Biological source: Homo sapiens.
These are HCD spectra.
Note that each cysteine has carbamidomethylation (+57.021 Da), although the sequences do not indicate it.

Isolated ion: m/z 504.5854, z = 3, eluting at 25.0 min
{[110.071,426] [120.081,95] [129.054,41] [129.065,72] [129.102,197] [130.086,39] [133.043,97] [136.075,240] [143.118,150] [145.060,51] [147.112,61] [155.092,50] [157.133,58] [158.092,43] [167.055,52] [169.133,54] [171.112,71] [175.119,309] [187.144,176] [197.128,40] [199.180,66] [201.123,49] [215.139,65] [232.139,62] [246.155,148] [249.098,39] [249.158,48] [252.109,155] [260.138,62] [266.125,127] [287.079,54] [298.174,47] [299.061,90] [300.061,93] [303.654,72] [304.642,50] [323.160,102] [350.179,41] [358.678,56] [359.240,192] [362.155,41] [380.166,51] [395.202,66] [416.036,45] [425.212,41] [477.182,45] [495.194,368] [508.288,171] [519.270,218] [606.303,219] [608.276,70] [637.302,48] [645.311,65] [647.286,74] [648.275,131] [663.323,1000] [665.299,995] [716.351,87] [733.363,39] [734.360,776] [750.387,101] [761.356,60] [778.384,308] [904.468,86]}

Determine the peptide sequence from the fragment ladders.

Converting the precursor at m/z 504.5854 (3+) to neutral mass gives 1510.734 Da.

y series, C-terminal residue first, counted from water plus a proton (19.018):
y1 175.119: +156.101 = R
y2 246.155: +71.036 = A
y3 359.240: +113.085 = L/I
y4 519.270: +160.030 = C(+57.02)
y5 606.303: +87.033 = S
y6 663.323: +57.020 = G
y7 734.360: +71.037 = A
y9 904.468: +170.108 = a gap (could be A + V, or G + L/I, in either order)
Final y -> MH+: 607.27 = residues left unassigned

b ions: N-terminus first, starting mass one proton (1.007):
b2 252.109: +251.102 = a gap (could be H + N, in either order)
b3 380.166: +128.057 = Q
b4 495.194: +115.028 = D
b5 608.276: +113.082 = L/I
b6 665.299: +57.023 = G
b7 778.384: +113.085 = L/I

Result: (251.102 Da)QDLGLAGSCLAR, incomplete where a mass is shown. Read L as L or I.

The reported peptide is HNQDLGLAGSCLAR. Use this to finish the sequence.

Gap 251.102 -> HN (251.102)
Whole peptide: calculated 1510.731 Da, measured 1510.734.

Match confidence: confident
Peak identities: {"175.119": "y1+", "246.155": "y2+", "359.240": "y3+", "519.270": "y4+", "260.138": "y4++", "606.303": "y5+", "303.654": "y5++", "663.323": "y6+", "734.360": "y7+", "904.468": "y9+", "252.109": "b2+", "380.166": "b3+", "495.194": "b4+", "608.276": "b5+", "304.642": "b5++", "665.299": "b6+", "778.384": "b7+", "425.212": "b8++", "158.092": "y1-NH3+", "645.311": "y6-H2O+", "323.160": "y6-H2O++", "716.351": "y7-H2O+", "358.678": "y7-H2O++", "362.155": "b3-H2O+", "477.182": "b4-H2O+", "647.286": "b6-H2O+", "648.275": "b6-NH3+", "761.356": "b7-NH3+", "637.302": "a6+", "750.387": "a7+", "129.065": "int(AG)", "143.118": "int(LG-CO)", "145.060": "int(GS)", "171.112": "int(LG)", "110.071": "imm(H)", "133.043": "imm(C(cam))"}